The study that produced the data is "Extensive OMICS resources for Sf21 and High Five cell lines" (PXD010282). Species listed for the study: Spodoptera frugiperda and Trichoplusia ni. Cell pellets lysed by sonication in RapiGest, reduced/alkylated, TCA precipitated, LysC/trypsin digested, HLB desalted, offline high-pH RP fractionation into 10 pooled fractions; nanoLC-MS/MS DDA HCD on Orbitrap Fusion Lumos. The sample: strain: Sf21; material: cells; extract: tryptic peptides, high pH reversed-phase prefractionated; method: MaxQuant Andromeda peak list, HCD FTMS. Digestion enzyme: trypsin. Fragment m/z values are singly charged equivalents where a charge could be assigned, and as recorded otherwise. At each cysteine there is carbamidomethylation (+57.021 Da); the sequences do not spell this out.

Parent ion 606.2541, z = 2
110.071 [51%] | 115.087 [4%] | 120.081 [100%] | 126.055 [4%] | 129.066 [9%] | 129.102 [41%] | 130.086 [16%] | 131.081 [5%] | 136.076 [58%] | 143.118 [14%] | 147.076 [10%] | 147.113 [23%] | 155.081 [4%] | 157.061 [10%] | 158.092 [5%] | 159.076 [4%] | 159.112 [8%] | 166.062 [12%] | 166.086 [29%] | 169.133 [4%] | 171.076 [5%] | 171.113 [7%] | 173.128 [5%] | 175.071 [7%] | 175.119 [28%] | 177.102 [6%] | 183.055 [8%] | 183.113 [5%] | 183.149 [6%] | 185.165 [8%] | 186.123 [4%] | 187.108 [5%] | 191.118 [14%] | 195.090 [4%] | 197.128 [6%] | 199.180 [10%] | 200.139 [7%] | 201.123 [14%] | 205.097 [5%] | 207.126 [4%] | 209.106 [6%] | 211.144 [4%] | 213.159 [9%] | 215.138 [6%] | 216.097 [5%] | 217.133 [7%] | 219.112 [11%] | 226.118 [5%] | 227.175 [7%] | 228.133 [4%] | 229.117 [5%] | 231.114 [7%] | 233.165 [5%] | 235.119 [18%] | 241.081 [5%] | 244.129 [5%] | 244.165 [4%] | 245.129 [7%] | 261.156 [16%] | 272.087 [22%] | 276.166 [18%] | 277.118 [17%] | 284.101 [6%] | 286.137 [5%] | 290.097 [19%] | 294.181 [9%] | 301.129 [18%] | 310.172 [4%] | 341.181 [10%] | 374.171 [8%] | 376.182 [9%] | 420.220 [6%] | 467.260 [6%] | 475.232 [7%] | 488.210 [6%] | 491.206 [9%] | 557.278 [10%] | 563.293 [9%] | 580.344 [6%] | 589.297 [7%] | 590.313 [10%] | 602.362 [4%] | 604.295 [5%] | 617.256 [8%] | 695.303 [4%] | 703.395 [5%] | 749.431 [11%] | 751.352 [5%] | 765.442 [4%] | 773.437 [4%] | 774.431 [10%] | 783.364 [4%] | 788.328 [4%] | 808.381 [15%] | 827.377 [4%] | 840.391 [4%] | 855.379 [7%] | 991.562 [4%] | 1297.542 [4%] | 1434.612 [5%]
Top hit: YHPFENEEF (confidence 0.85)
Modifications: none; Mass error: +0.4 ppm; Share of listed intensity explained: 29%; Cleavages seen: 3 of 8; From protein: Aldo-keto reductase family 1 member B1-like isoform X1 (LOC118278850, A0A9R0DHP9); Position in protein: 347-355; Protein's organism: Spodoptera frugiperda; Observed mass: 1210.494 Da
Interpreted peaks: {"imm H": 110.071, "imm F": 120.081, "imm Y": 136.076, "y1": 166.086, "y2-H2O": 277.118, "b2": 301.129, "internal PFE": 374.171, "internal PFEN": 488.210, "internal PFENE": 617.256, "b6": 788.328}